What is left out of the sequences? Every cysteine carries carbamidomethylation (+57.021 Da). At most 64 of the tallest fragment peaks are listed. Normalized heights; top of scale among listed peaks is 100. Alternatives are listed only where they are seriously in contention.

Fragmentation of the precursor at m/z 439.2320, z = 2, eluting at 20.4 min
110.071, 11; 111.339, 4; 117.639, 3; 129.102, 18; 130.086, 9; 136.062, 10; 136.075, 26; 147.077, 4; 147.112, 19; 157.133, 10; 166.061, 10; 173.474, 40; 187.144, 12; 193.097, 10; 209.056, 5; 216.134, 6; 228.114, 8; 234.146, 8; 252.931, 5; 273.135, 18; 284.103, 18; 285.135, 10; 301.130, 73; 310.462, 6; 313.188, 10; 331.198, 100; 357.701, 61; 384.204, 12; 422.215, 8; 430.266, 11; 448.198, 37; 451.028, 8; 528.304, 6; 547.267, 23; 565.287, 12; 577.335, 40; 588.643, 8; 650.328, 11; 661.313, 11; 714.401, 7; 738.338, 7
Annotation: y(1) +K = 147.112; y(2) +S = 234.146; y(3) +P = 331.198; y(4) +V = 430.266; y(5) +F = 577.335; y(6) 2+ +H = 357.701; b(2) +YH = 301.130; b(3) +F = 448.198; b(4) +V = 547.267; y(1)-H2O = 129.102; y(1)-NH3 = 130.086; y(2)-H2O = 216.134; y(3)-H2O = 313.188; a(2) = 273.135; internal-HF = 285.135; internal-HFV = 384.204; imm(H) = 110.071; imm(Y) = 136.075
Top candidate: YHFVPSK
Estimated probability: 99%
Modifications: none
Explained intensity: 69%
Bonds covered: 6 of 6
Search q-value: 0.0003
Organism: Schizosaccharomyces japonicus

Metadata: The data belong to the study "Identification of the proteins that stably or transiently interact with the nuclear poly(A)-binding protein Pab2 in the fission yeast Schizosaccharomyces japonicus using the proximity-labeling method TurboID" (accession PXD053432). Taxonomy: Schizosaccharomyces japonicus. Conditions of this sample: material: vegetative cells; genotype: Pab2-TurboID fusion; treatment: bait: Pab2-TurboID proximity labeling; extract: streptavidin enrichment of biotinylated proteins. The sample was digested using trypsin. The measurements used Orbitrap Fusion as the mass spectrometer and HCD for fragmentation.